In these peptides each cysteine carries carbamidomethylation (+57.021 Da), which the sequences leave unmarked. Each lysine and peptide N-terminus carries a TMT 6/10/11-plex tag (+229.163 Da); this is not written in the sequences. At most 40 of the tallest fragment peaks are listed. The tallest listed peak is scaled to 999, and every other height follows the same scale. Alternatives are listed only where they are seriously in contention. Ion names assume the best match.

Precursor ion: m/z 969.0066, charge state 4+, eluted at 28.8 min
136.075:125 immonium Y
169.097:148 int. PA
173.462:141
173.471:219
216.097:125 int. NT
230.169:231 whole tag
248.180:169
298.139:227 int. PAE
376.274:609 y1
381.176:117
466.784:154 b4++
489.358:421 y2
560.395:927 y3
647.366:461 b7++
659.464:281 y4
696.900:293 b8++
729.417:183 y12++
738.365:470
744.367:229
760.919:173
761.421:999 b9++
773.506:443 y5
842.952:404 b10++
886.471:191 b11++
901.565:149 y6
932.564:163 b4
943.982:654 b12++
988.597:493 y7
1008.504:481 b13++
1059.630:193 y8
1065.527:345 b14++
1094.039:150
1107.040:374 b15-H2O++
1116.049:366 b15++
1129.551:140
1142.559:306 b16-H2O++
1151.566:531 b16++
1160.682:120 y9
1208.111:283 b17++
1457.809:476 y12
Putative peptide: MKVDFVDVEYSDENTALPAETASQNVALK isolated at M+1 [near certain]
Calculated mass: 3871.0170 Da
Intensity explained: 86%
Protein match: glutamine--fructose-6-phosphate transaminase (isomerizing) (CTHT_0003740, G0RZP9)
Location: 256-284
Precursor neutral mass: 3871.997 Da (M+1 peak)
Stretches of unproven order: M1-D4, F5-D7, P18-E20

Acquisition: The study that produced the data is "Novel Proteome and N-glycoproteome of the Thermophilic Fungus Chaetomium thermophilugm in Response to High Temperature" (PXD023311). Sample source (organism): Thermochaetoides thermophila. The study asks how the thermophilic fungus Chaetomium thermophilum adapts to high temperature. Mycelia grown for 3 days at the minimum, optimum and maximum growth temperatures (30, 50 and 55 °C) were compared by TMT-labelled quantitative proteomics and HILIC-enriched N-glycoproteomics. The sample: strain: CGMCC 3.17990; material: mycelium; medium: CCM medium; time: 3 days growth; temperature: 30, 50 and 55 °C mixed in one TMT set; fraction: 14. Protein digestion was performed with trypsin. The mass spectrometer used was Q Exactive Plus, with HCD as the fragmentation method.